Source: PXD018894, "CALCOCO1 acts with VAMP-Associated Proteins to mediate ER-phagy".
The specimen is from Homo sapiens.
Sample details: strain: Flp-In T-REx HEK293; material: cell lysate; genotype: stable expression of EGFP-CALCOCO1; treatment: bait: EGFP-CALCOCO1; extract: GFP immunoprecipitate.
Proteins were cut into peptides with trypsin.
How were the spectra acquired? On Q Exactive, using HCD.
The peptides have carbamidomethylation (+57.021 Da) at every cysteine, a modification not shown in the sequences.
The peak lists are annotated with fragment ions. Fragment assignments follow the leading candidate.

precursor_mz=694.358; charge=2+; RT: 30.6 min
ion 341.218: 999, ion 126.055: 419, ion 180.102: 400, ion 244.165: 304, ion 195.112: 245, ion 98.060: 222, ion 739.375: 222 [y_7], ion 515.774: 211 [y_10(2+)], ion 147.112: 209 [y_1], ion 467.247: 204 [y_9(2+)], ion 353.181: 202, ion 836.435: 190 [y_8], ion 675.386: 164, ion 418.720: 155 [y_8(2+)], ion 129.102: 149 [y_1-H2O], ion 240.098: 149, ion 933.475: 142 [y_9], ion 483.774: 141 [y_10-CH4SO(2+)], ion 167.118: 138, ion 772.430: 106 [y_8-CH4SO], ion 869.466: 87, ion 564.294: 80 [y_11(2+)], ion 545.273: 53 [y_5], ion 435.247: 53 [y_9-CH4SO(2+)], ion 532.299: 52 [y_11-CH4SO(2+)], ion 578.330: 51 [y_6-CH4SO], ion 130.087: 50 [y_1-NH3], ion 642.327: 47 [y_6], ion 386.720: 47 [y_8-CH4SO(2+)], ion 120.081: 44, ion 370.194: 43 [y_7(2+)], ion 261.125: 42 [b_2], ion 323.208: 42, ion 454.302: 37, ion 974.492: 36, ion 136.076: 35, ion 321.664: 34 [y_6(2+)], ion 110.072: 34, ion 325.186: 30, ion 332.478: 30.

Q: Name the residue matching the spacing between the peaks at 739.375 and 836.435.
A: That is a gap of 97.060, so it matches proline (P) (residue mass 97.053).

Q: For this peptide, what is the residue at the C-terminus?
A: Lysine, symbol K.

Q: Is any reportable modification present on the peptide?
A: Affirmative: oxidation on M2 and oxidation on M12.

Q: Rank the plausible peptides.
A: LM[Oxidation]PPPPPPPGPM[Oxidation]K (98%)

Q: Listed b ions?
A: b2.

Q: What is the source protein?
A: Transcription initiation factor TFIID subunit 1-like (TAF1L, Q8IZX4), residues 154 to 166; it is shared, with other genes numbering 1.

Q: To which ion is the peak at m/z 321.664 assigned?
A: The ion y_6(2+) gives the peak at m/z 321.664; it corresponds to the last 6 residues (PPGPMK), charge 2+.